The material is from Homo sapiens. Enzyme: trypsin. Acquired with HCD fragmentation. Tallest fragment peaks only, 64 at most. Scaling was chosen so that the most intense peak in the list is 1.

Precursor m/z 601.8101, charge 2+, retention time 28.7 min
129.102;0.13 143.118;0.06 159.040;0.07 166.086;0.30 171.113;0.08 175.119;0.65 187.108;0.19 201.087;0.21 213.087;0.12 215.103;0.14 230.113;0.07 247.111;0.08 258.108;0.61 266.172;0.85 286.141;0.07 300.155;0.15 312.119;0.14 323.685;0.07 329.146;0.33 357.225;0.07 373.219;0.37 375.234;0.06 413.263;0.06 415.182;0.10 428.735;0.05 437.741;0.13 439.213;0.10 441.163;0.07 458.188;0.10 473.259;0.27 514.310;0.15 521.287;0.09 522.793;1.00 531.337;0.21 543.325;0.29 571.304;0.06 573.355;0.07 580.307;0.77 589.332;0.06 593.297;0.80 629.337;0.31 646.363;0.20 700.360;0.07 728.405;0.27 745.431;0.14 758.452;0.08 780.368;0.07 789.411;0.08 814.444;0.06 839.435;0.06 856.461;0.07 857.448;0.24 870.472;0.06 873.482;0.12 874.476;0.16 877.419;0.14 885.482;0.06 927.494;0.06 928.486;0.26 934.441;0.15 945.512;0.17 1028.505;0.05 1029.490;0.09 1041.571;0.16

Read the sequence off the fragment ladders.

Precursor (2+) at m/z 601.8101: neutral mass 1201.606 Da.

y series read C-terminus first; origin at water plus a proton (19.018):
y1 175.119: +156.101 = R
y(n) 531.337: +356.218 = a gap, left open
y(n) 646.363: +115.026 = D
y(n) 745.431: +99.068 = V
y(n) 874.476: +129.045 = E
y(n) 945.512: +71.036 = A
From the last y ion to the intact peptide (MH+): 257.10 = a gap (could be A + W, or C(+57.02) + P, or E + Q, in either order)

b fragments, read from the N-terminus, starting with one proton (1.007):
b1 159.040: +158.033 = D with the terminal +43.01
b2 258.108: +99.068 = V
b3 329.146: +71.038 = A
b4 458.188: +129.042 = E
b(n) 1028.505: +570.317 = a gap, left open
From: last b ion; to: whole peptide (MH+ - H2O); difference: 156.10 = R

These singly charged ions give only part of the sequence: (+43.01)-DVAEVD[gap 356.218]R.

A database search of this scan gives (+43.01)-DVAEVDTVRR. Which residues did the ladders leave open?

356.218 Da is TVR, whose residues add up to 356.217.
Whole peptide: calculated 1201.605 Da, measured 1201.606.

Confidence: 0.99
Peaks accounted for: y9 2+ at 522.793; parent-NH3 2+ at 593.297; y1 at 175.119; b2 at 258.108; y6 2+ at 373.219; b3 at 329.146; y5-NH3 at 629.337; y6-NH3 at 728.405; y8 2+ at 473.259; y8-NH3 at 928.486; y7-NH3 at 857.448; internal AE at 201.087; y4 at 531.337; y5 at 646.363; internal VD-CO at 187.108; y8 at 945.512; y7 at 874.476; internal VAE at 300.155; y4-NH3 at 514.310; internal VD at 215.103; y6 at 745.431; y7 2+ at 437.741; internal AEVD at 415.182; b4 at 458.188; internal VA at 171.113; y5 2+ at 323.685; internal TVR at 357.225; y7-H2O at 856.461; a2 at 230.113; b1 at 159.040; y8-H2O at 927.494; internal VA-CO at 143.118; y3-NH3 at 413.263; b9 at 1028.505; y7-H2O 2+ at 428.735